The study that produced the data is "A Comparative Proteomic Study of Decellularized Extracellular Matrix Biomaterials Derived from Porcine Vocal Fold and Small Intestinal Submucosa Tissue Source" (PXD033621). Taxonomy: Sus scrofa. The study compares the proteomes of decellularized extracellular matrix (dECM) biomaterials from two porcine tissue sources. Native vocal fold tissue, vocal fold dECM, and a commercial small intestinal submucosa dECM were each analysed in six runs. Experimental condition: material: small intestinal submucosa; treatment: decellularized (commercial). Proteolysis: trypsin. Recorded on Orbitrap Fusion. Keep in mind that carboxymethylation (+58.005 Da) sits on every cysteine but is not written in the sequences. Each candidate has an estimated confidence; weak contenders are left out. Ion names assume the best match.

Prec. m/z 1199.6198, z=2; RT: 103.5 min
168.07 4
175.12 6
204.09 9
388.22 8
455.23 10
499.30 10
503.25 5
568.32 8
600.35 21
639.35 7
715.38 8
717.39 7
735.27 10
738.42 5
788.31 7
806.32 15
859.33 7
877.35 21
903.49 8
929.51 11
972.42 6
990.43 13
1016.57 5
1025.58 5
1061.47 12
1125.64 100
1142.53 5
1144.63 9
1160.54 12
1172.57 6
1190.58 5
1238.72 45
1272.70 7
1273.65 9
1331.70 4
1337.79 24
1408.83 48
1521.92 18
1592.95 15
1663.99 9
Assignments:
mz,ion
175.12,y1 +R
499.30,y4 +PLN
600.35,y5 +T
715.38,y6 +D
929.51,y8 +TL
1125.64,y10 +PV
1238.72,y11 +L
1337.79,y12 +V
1408.83,y13 +A
1521.92,y14 +I
1592.95,y15 +A
1663.99,y16 +A
735.27,b8
877.35,b10 +AA
990.43,b11 +I
1061.47,b12 +A
1160.54,b13 +V
859.33,b10-H2O
972.42,b11-H2O
1142.53,b13-H2O
455.23,internal-PSGAAA
Rank 1: DSGM(diox)PSGAAAIAVLPVTLDTPLNR
How sure: leaning, 80%
Measured neutral mass: 2397.225 Da